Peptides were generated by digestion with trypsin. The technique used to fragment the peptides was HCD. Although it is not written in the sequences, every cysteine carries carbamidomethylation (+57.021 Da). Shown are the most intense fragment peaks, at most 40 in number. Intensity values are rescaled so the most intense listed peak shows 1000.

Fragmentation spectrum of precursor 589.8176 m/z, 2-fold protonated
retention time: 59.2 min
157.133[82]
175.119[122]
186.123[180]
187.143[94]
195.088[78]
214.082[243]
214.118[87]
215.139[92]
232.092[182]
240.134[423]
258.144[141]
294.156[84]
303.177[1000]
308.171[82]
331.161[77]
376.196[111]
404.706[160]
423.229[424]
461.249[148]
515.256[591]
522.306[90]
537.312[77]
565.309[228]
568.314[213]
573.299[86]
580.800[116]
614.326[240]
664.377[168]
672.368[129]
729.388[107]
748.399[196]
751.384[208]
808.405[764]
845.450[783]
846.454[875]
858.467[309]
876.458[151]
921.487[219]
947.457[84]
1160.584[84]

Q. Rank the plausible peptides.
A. (+43.01)-TLIGHVPDQR
Match probability: 99%

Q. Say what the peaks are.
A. y1 = 175.119, int(GH) = 195.088, b2-H2O = 240.134, b2 = 258.144, int(GHV) = 294.156, y2 = 303.177, int(IGH) = 308.171, y6^2 = 376.196, y7^2 = 404.706, y8^2 = 461.249, y4 = 515.256, a5 = 537.312, b5 = 565.309, y5 = 614.326, b6 = 664.377, y6 = 751.384, y7 = 808.405, b8 = 876.458, y8 = 921.487